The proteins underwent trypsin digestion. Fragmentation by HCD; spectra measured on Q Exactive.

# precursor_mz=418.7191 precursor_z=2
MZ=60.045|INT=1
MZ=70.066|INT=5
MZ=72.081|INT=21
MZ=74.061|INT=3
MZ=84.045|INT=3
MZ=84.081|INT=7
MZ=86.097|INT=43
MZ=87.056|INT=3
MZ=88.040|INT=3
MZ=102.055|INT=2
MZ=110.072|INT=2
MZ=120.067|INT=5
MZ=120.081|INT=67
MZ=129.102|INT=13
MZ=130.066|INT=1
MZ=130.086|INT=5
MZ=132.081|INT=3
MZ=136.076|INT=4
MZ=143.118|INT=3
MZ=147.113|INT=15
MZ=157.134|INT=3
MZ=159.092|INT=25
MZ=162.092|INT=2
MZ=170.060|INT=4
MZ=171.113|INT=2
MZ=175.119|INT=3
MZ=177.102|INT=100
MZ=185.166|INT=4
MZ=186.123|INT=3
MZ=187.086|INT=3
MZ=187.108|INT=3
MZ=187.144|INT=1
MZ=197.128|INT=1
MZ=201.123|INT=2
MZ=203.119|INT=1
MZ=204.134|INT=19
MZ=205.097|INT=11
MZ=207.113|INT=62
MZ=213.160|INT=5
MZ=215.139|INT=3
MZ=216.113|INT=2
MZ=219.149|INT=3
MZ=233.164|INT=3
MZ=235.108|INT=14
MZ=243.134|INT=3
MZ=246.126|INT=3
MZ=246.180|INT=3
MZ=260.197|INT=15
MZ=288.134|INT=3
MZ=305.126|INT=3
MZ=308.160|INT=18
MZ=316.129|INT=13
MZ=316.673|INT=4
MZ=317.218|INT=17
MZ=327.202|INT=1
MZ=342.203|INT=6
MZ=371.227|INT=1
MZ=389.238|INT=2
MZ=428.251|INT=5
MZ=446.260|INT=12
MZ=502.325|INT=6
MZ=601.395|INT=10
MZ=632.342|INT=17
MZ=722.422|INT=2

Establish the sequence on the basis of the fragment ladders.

For precursor m/z 418.7191 and charge 2+: neutral mass 835.424 Da.

The y series goes from the C-terminus, and its starting value is water plus a proton (19.018):
y1 147.113: +128.095 = K
y2 204.134: +57.021 = G
y3 317.218: +113.084 = L/I
y4 446.260: +129.042 = E
y5 632.342: +186.082 = W
The whole peptide (MH+) lies 204.09 above the last y ion, matching a gap that fits F + G (order open)

The steps fix <204.09>WELGK, where a mass stands for residues that they leave open. L = Leu or Ile.

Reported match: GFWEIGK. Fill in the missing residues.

GF accounts for the 204.09 gap (calc. 204.090).
Peptide mass: 835.423 Da (calculated).

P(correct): 0.99
Fragment assignments:
177.10,a2
120.08,imm F
86.10,imm L/I
159.09,imm W
204.13,y2
308.16,y5-NH3^2+
632.34,y5
317.22,y3
147.11,y1
129.10,y1-H2O
316.13,internal-WE
446.26,y4
205.10,b2
84.08,imm K-NH3
428.25,y4-H2O
130.09,y1-NH3
316.67,y5^2+
243.13,internal-EI
215.14,internal-EI-CO
84.05,imm E-H2O
288.13,internal-WE-CO
186.12,y2-H2O
187.11,y2-NH3
143.12,internal-IG-CO
187.09,b2-H2O
102.06,imm E
171.11,internal-IG